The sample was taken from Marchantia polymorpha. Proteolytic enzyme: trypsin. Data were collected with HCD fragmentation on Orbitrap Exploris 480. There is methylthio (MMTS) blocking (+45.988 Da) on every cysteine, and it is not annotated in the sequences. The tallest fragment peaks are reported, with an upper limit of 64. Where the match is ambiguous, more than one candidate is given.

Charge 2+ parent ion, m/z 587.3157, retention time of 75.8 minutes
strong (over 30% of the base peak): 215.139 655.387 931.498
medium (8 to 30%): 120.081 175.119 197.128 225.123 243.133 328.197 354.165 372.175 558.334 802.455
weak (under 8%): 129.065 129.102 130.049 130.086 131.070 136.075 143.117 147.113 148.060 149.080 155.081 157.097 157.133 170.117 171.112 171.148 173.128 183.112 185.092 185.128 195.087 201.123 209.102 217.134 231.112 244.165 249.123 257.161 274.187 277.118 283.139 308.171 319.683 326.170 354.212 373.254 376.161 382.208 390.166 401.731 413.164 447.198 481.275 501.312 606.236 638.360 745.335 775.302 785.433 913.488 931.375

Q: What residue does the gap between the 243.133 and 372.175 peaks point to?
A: The two peaks differ by 129.042; this matches glutamate (E), residue mass 129.043.

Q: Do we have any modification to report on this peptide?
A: None to report.

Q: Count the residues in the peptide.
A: Length: 10 residues.

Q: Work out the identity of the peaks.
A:
175.119  y1+
274.187  y2+
373.254  y3+
501.312  y4+
558.334  y5+
655.387  y6+
328.197  y6++
802.455  y7+
401.731  y7++
931.498  y8+
243.133  b2+
372.175  b3+
257.161  y2-NH3+
638.360  y6-NH3+
319.683  y6-NH3++
785.433  y7-NH3+
913.488  y8-H2O+
225.123  b2-H2O+
354.165  b3-H2O+
215.139  a2+
155.081  int PG
249.123  int EF-CO
277.118  int EF
283.139  int PGQ
382.208  int PGQV
481.275  int PGQVV
120.081  immonium F

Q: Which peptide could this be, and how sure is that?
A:
1) EIEFPGQVVR (prob. 99%)

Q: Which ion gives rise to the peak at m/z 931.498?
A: It is y8+ at m/z 931.498: the last 8 residues (EFPGQVVR), charge 1+.

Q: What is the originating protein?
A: 23 kDa subunit of oxygen evolving system of photosystem II (AXG93_3817s1310, A0A176W0G6), residues 125 to 134.

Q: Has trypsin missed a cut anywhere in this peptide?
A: No missed cleavages.